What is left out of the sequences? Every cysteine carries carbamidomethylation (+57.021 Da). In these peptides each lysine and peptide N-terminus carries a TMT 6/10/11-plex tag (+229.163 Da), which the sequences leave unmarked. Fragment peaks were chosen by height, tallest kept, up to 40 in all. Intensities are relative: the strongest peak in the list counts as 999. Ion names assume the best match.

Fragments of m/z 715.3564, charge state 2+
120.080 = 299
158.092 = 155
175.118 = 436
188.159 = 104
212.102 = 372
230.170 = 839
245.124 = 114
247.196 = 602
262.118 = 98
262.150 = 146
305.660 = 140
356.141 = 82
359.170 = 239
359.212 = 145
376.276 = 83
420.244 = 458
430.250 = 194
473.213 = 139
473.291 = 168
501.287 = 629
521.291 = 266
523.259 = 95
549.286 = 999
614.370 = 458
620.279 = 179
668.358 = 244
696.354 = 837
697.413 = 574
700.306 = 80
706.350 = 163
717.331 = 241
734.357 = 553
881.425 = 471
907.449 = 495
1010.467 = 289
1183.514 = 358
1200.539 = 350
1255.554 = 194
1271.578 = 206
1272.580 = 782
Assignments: y1 175.118; y2 262.150; y4 523.259; y6 734.357; y7 881.425; y8 1010.467; b1 420.244; b2 549.286; b3 696.354; b5 907.449; y1-NH3 158.092; y2-NH3 245.124; y3-NH3 359.170; y5-NH3 620.279; y6-NH3 717.331; a2 521.291; a3 668.358; precursor-H2O²⁺ 706.350; internal PN 212.102; internal NF 262.118; internal PNFN 473.213; imm(F) 120.080; intact tag 230.170
Interpretation: W[+3.9949]EFPNFNSR - 90%
Mods: oxidation to kynurenine on W1; Formula: C63[13C]4H93N16[15N]O18; Monoisotopic mass: 1428.6989 Da; Error: -0.5 ppm; Matched intensity: 61%; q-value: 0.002; Protein match: FAST kinase domain-containing protein 4 (Tbrg4, Q91YM4); Observed mass: 1428.698 Da; Order not shown by the fragments: P4-N5, F6-N7

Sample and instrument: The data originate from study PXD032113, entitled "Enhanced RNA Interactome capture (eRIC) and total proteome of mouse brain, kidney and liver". The sample originates from Mus musculus. Ex vivo enhanced RNA interactome capture (eRIC) was used to define the RNA-bound proteomes of mouse brain, kidney and liver, comparing UV-crosslinked organ cryosections with non-crosslinked controls and with the total proteome input. Sample details: strain: C57BL/6J; genotype: wild type. Digestion: trypsin. Instrument of acquisition: Orbitrap Fusion Lumos.